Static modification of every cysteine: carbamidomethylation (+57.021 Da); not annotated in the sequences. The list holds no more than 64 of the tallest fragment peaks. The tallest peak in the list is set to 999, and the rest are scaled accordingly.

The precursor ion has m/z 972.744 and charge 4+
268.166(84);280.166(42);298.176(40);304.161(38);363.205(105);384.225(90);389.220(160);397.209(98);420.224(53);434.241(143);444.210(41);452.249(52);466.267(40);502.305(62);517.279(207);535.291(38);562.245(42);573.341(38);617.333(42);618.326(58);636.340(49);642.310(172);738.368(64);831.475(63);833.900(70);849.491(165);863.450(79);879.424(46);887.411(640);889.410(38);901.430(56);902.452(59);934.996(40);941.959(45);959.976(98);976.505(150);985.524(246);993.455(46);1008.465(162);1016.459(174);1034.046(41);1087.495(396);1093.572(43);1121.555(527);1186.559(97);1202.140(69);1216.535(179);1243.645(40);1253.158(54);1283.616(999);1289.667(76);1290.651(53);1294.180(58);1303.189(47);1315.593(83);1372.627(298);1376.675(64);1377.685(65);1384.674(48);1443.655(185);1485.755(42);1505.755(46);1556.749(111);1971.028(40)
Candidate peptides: {"KPIYDDFEIPASKPAPVTPPPAATTPVAEPVEEEER": "99%"}
Molecular formula: C176H271N41O58
Calculated mass: 3886.9517 Da
Matched intensity: 69%
Bonds covered: 19 of 35
Protein match: MICOS complex subunit (FUG_LOCUS477319, A0A2H3FHW5)
Location: 41-76
Protein's organism: Gibberella zeae
Observed mass: 3886.947 Da
Residues the ladder does not order: K1-Y4, D6-F7, P10-S12, K13-V17, P20-A22, P30-E32, E35-R36
Interpreted peaks: 1283.616: y11, 887.411: y7, 1121.555: b9, 1087.495: y9, 985.524: b18++, 1016.459: y8, 642.310: y11++, 1008.465: b8, 976.505: b18-H2O++, 434.241: internal PPPAA, 1556.749: y14, 363.205: internal PPPA, 959.976: y18++, 397.209: internal PVAE, 1186.559: y10, 384.225: internal PASK, 268.166: internal APV, 1202.140: b23++, 1377.685: b12 isotope, 1376.675: b12, 502.305: b4, 902.452: y17-H2O++, 1294.180: b25-H2O++, 1384.674: y12, 1303.189: b25++, 879.424: b7, 617.333: b5, 280.166: internal PVT-H2O, 562.245: y4, 1034.046: b19++, 444.210: y7++, 466.267: internal PAPVT, 1243.645: b24-H2O++, 934.996: b17++, 298.176: internal PVT, 304.161: y2, 535.291: internal PPPAAT
Looks chimeric with: FLQLAGVEDAYTSSAGSTK, 2+, precursor 972.98. Ions: 389.220: b3, 573.341: b5, 738.368: y8, 901.430: y9, 1216.535: y12, 1372.627: y14, 1443.655: y15

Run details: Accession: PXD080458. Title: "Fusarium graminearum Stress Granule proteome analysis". The sample comes from Fusarium graminearum. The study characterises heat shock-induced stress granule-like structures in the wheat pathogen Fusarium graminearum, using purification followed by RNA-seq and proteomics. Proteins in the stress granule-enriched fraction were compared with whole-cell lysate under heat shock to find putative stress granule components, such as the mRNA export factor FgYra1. The sample: extract: stress granule-enriched fraction. The digesting enzyme was trypsin. The instrument in this experiment was Q Exactive.